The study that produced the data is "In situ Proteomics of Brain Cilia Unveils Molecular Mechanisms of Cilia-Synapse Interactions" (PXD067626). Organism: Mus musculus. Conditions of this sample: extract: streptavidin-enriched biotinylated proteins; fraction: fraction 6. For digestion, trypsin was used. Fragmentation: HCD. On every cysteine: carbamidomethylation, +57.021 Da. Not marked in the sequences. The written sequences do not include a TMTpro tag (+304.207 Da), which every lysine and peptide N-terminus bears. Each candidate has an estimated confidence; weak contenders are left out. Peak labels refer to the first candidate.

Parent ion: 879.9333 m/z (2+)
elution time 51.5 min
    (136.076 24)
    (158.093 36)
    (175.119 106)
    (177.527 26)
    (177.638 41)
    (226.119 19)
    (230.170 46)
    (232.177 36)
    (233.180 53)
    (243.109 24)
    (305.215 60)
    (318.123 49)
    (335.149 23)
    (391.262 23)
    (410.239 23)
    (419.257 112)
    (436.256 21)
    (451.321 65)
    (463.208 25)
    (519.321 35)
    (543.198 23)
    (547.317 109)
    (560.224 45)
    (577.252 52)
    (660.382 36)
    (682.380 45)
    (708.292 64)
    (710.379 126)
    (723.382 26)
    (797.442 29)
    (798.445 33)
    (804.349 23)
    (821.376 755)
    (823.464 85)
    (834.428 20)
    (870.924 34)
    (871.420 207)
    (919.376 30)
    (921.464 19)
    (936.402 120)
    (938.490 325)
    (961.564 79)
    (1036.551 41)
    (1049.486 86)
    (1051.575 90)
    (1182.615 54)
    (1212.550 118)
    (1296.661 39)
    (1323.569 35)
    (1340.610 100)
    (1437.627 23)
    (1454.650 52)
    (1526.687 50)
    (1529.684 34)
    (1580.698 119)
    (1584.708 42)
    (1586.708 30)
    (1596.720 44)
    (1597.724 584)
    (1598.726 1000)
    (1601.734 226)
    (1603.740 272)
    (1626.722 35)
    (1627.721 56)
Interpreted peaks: y1 = 175.119 | y2 = 335.149 | y3 = 463.208 | y4 = 577.252 | y5 = 708.292 | y6 = 821.376 | y7 = 936.402 | y8 = 1049.486 | y9 = 1212.550 | y10 = 1340.610 | b1 = 419.257 | b2 = 547.317 | b3 = 710.379 | b4 = 823.464 | b5 = 938.490 | b6 = 1051.575 | b7 = 1182.615 | b8 = 1296.661 | y1-NH3 = 158.093 | y2-NH3 = 318.123 | y4-NH3 = 560.224 | y6-NH3 = 804.349 | y7-NH3 = 919.376 | b5-NH3 = 921.464 | a1 = 391.262 | a2 = 519.321 | a3 = 682.380 | prec-H2O++ = 870.924 | prec-NH3++ = 871.420 | int. NQ = 243.109 | immonium Y = 136.076 | tag ion = 305.215
Interpretation: NQYIDLMNQCR (prob. 99%)
PTMs: only the fixed ones
Monoisotopic mass: 1757.8514 Da
Cleavages seen: 10 of 10
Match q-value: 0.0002
Residues the ladder does not order: none